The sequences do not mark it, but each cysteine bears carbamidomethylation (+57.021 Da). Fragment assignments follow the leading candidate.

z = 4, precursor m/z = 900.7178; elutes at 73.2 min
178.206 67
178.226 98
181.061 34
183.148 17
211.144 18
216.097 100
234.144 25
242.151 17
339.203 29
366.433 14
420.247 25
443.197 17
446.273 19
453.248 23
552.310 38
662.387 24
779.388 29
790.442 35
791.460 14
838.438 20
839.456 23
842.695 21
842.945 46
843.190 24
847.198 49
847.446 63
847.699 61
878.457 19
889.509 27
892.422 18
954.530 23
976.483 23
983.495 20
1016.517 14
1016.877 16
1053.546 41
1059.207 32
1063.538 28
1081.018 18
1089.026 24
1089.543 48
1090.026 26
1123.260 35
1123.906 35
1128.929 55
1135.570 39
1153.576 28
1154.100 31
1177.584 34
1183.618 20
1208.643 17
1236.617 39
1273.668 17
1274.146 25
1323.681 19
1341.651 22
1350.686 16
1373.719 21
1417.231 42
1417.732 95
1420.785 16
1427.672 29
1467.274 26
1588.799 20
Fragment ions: 234.144 [y2+] | 420.247 [y4+] | 662.387 [y5+] | 790.442 [y6+] | 889.509 [y7+] | 1135.570 [y9+] | 1236.617 [y10+] | 1350.686 [y11+] | 983.495 [y16++] | 1089.026 [y18++] | 1273.668 [y21++] | 1373.719 [y23++] | 1417.231 [y24++] | 1128.929 [y29+++] | 216.097 [b2+] | 339.203 [int(QPL)] | 453.248 [int(PLQN)] | 1417.732 [y24++ M+1]
Sequences that fit:
1) SQPLQNVSTVLQKPNPLYNQNTDMVQK[+114.0429]SVSK	fairly high, 90%
Modifications: a diglycine remnant of ubiquitin on K27
Formula: C154H255N45O52S
Source protein: Isoform 2 of Clathrin interactor 1 (CLINT1, Q14677-2)
Position in protein: 441-471
Taxon: Homo sapiens
Precursor neutral mass: 3598.842 Da
Order taken from the database: S1-Q2, P3-V7, T9-V10, L11-K13, P14-N15, P16-Q20, D23-M24, S28-V29, S30-K31

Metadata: The biological source of the sample is Homo sapiens. Experimental condition: strain: HEK293T; material: cells; genotype: mysterin ATPase mutant (K2426A/K2775A) overexpression; extract: K-ε-GG ubiquitin remnant peptide enrichment. The protein sample was treated with trypsin for digestion. Fragment spectra were generated by HCD and measured on Orbitrap Fusion Lumos.